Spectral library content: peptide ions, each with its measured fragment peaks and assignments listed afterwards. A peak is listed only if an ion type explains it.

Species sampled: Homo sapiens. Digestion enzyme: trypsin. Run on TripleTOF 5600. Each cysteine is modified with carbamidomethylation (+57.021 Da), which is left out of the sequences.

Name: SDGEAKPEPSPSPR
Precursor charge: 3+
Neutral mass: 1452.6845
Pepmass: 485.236
Peak m/z & Abund & annotation \\
175.073 & 252 & a(2) \\
200.140 & 205 & internal-AK \\
203.068 & 395 & b(2) \\
227.103 & 140 & internal-PE \\
255.145 & 140 & y(2)-NH3 \\
359.210 & 145 & y(3) \\
371.120 & 119 & b(4)-H2O \\
456.251 & 999 & y(4) \\
479.235 & 293 & prec-H2O^3 \\
499.728 & 119 & b(10)^2 \\
533.298 & 206 & y(10)^2 \\
543.292 & 288 & y(5) \\
597.822 & 107 & y(11)^2 \\
623.320 & 125 & y(6)-NH3 \\
626.308 & 380 & y(12)^2 \\
640.352 & 451 & y(6) \\
683.840 & 225 & y(13)^2 \\
796.345 & 153 & b(8)-H2O \\
814.372 & 278 & b(8) \\
866.425 & 502 & y(8) \\
998.428 & 119 & b(10) \\
END
Estimated confidence: near certain